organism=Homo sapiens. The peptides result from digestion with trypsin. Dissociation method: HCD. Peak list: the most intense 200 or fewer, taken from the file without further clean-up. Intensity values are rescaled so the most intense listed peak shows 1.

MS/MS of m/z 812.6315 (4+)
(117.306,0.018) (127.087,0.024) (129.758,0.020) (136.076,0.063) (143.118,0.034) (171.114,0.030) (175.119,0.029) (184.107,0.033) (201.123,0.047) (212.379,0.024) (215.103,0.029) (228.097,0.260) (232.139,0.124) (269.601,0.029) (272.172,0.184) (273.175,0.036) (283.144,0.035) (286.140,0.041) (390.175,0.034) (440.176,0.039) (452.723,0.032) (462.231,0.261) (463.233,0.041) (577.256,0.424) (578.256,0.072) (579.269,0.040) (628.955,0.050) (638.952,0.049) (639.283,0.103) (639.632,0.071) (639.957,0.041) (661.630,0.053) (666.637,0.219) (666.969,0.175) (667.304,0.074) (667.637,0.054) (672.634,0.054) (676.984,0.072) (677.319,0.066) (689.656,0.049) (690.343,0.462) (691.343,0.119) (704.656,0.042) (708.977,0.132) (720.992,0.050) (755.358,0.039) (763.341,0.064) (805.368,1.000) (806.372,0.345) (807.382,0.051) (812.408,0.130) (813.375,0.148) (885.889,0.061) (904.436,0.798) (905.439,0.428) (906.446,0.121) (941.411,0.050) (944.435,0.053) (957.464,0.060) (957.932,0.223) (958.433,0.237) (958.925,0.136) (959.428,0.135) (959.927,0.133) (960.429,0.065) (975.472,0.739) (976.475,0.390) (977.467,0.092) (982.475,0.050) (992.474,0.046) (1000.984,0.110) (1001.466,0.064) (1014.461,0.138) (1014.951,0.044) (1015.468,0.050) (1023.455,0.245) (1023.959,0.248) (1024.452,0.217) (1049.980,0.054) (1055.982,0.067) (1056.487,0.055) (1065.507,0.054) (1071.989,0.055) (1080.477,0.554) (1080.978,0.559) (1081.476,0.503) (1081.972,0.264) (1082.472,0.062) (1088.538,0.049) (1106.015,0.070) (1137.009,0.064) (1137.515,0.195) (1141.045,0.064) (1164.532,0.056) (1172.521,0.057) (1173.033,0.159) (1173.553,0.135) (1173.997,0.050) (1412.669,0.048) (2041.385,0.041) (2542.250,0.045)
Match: GSTPSMSTITHSAHM[Oxidation]DIFQNLAVDLDTEGR
Confidence: 45%
Not ruled out: GSTPSM[Oxidation]STITHSAHMDIFQNLAVDLDTEGR (confidence 45%)
Organism: Homo sapiens
Fragment matches under the best match: 175.119 y1 +R, 232.139 y2 +G, 462.231 y4 +TE, 577.256 y5 +D, 690.343 y6 +L, 805.368 y7 +D, 904.436 y8 +V, 452.723 y8(2+), 975.472 y9 +A, 1001.466 y27(3+), 885.889 b17(2+), 1023.455 b19(2+) +FQ, 1080.477 b20(2+) +N, 1137.009 b21(2+) +L, 1172.521 b22(2+) +A, 957.464 y9-18, 1065.507 y19-18(2+), 228.097 b3-18, 1014.461 b19-18(2+), 143.118 internal AV-28, 171.114 internal AV, 215.103 internal VD, 286.140 internal STP, 390.175 internal FQN, 463.233 y4 M+1, 578.256 y5 M+1, 691.343 y6 M+1, 806.372 y7 M+1, 807.382 y7 M+2, 905.439 y8 M+1, 906.446 y8 M+2, 976.475 y9 M+1, 1023.959 b19(2+) M+1, 1024.452 b19(2+) M+2, 1080.978 b20(2+) M+1, 1081.476 b20(2+) M+2, 1081.972 b20(2+) M+3